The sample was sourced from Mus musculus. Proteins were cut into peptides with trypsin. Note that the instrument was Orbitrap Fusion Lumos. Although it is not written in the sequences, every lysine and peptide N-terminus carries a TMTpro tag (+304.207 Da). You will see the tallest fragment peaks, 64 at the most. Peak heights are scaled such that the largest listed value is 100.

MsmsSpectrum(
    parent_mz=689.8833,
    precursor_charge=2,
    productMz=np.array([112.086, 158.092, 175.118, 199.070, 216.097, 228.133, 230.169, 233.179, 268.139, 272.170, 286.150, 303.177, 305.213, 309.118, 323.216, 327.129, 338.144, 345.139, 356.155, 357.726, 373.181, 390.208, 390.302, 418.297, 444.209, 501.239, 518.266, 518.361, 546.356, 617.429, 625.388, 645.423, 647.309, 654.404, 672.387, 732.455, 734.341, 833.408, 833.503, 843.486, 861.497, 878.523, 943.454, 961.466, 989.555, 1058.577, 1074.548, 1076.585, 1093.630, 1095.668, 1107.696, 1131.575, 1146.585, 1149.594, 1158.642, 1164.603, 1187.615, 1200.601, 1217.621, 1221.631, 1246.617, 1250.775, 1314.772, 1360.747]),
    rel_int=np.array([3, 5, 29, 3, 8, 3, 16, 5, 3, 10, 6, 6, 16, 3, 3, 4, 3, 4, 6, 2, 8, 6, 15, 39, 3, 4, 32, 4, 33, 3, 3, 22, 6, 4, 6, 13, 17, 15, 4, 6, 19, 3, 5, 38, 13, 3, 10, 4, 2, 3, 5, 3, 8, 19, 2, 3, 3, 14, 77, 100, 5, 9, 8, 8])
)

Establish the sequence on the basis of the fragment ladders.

The neutral mass is 1377.752 Da for the 2+ precursor at m/z 689.8833.

The y series is read from the C-terminus and starts from water plus a proton (19.018):
y1 175.118: +156.100 = R
y2 303.177: +128.059 = Q
y3 390.208: +87.031 = S
y4 518.266: +128.058 = Q
y5 647.309: +129.043 = E
y6 734.341: +87.032 = S
y7 833.408: +99.067 = V
y8 961.466: +128.058 = Q
Step from the final y ion to the whole peptide (MH+): 417.29 = L/I with the terminal +304.21

Start at 1.007 (a proton) and follow the b series from the N-terminus:
b1 418.297: +417.290 = L/I with the terminal +304.21
b2 546.356: +128.059 = Q
b3 645.423: +99.067 = V
b4 732.455: +87.032 = S
b5 861.497: +129.042 = E
b6 989.555: +128.058 = Q
b7 1076.585: +87.030 = S
(MH+ - H2O) less the final b ion: 284.16 = a gap that may be Q + R (this step gives no order)

The matched peptide reads LQVSEQSQR and has a calculated mass of 1377.754 Da. The masses do not tell L from I, so that choice is not read from the ladders.

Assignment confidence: 0.99
Identified fragments:
mz,ion
112.09,imm. R-NH3
158.09,y1-NH3
175.12,y1
216.10,internal QS
228.13,internal QV
286.15,y2-NH3
303.18,y2
305.21,cleaved tag
327.13,internal SEQ-H2O
345.14,internal SEQ
373.18,y3-NH3
390.21,y3
390.30,a1
418.30,b1
444.21,internal QVSE
501.24,y4-NH3
518.27,y4
518.36,a2
546.36,b2
617.43,a3
645.42,b3
647.31,y5
732.46,b4
734.34,y6
833.41,y7
833.50,a5
843.49,b5-H2O
861.50,b5
943.45,y8-H2O
961.47,y8
989.56,b6
1058.58,b7-H2O
1076.59,b7
1187.62,b8-NH3